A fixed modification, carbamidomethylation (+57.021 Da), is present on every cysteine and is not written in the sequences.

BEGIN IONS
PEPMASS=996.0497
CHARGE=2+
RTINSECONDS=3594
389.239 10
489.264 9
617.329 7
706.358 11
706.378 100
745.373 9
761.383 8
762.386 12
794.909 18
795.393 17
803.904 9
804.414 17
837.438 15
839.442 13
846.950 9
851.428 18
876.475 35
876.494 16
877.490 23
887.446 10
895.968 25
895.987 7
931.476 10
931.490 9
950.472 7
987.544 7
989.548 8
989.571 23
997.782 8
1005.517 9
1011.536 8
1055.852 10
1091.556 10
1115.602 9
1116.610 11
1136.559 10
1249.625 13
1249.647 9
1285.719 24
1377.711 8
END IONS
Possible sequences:
#1 IVGETFNGALIGLPGYELK (confidence 0.90)
Mods: none | Elemental formula: C93H147N21O27 | Calculated mass: 1990.0775 Da | Share of listed intensity explained: 39% | Cleavages seen: 5 of 18 | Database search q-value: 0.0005 | Organism: Candidatus Lokiarchaeum | Precursor neutral mass: 1990.085 Da | Order not shown by the fragments: I1-N7, G8-L10, G12-L13, P14-Y16, E17-K19
Matched peaks: 389.239 y3; 706.378 y6; 876.475 y8; 989.571 y9; 761.383 b7; 1115.602 b11; 1285.719 b13; 987.544 precursor-NH3^2; 1116.610 b11 isotope

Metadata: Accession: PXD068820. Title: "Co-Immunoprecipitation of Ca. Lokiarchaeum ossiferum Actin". Source species: Candidatus Lokiarchaeum ossiferum. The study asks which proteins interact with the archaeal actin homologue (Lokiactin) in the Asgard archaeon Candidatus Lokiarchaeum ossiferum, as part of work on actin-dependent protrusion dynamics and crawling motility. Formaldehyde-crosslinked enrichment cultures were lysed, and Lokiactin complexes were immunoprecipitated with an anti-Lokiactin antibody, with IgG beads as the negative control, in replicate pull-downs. Recorded for this sample: material: formaldehyde-crosslinked cell lysate; treatment: IgG beads (control); extract: immunoprecipitation, on-bead digest. Proteins were cut into peptides with trypsin. Acquisition was done on timsTOF HT.